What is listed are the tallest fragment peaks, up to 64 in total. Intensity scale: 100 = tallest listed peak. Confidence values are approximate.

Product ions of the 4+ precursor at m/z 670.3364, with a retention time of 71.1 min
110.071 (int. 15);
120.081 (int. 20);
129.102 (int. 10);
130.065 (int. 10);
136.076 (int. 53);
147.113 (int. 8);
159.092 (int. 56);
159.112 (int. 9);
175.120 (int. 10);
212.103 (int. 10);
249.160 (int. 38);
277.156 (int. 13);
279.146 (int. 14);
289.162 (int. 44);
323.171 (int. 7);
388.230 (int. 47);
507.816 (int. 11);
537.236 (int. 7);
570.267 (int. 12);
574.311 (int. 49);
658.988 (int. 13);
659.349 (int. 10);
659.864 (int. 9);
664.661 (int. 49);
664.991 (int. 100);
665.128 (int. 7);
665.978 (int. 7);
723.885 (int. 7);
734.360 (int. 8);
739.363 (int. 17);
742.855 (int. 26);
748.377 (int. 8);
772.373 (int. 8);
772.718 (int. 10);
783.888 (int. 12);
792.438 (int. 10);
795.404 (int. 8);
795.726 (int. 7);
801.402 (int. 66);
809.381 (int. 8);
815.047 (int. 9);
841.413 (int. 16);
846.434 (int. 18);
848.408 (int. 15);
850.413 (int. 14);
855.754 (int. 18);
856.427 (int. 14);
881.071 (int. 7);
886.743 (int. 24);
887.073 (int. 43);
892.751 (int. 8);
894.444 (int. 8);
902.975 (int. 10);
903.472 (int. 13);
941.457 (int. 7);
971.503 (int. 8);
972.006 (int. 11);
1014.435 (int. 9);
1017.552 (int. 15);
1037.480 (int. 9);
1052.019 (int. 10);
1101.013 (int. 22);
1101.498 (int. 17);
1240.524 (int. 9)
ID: LYSVNC(cam)HLNMETSDFLGGLRPVR 0.99
Modified residues: carbamidomethylation on C6
Explained intensity: 28%
Bonds covered: 9 of 22
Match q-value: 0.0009
Taxon: Mus musculus
Observed mass: 2677.316 Da
Peak labels:
mz,ion
110.071,imm(H)
120.081,imm(F)
136.076,imm(Y)
175.120,y1
249.160,a2
277.156,b2
507.816,y9++
723.885,y13++
739.363,y19+++
801.402,y21+++
846.434,y15++
855.754,y22+++
902.975,y16++
903.472,y16++ isotope
971.503,y17++
972.006,y17++ isotope

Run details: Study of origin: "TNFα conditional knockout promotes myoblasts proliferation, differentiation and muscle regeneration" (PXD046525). Source species: Mus musculus. Recorded for this sample: material: primary myoblasts; genotype: floxed control (Tnf flox); time: 2 days differentiation; extract: nuclear protein fraction. The peptides result from digestion with trypsin. Mass spectrometer: Orbitrap Exploris 480. Fragmentation method: HCD.